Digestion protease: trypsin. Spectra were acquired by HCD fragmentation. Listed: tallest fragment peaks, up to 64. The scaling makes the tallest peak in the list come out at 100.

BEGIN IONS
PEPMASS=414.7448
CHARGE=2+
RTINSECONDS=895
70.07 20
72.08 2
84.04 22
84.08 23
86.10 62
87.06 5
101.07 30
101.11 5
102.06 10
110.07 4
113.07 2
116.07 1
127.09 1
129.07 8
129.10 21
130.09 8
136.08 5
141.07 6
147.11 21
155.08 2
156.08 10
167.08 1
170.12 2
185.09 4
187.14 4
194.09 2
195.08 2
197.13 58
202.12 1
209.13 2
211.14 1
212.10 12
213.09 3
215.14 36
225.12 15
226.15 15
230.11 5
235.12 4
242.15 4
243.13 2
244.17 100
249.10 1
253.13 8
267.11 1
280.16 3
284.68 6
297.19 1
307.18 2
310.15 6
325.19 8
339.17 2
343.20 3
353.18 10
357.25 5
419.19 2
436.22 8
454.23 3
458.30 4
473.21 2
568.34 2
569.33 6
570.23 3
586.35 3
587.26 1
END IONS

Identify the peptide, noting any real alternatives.
ELQTIPK, 99%

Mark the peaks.
244.17: y2
86.10: L/I immonium
215.14: a2
101.07: Q immonium
84.08: K-NH3 immonium
84.04: E-H2O immonium
129.10: y1-H2O
147.11: y1
70.07: P immonium
226.15: y2-H2O
225.12: b2-H2O
212.10: internal QT-H2O
102.06: a1
353.18: b3-H2O
130.09: y1-NH3
569.33: y5-NH3
284.68: y5-H2O++
230.11: internal QT
101.11: K immonium
357.25: y3
458.30: y4
242.15: internal LQ
454.23: b4-H2O
586.35: y5
343.20: a3
243.13: b2
568.34: y5-H2O
202.12: internal QT-CO
211.14: internal IP

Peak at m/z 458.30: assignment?
The peak at m/z 458.30 comes from y4, that is, the last 4 residues (TIPK), charge 1+.

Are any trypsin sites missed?
Zero missed sites.

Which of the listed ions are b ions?
b2.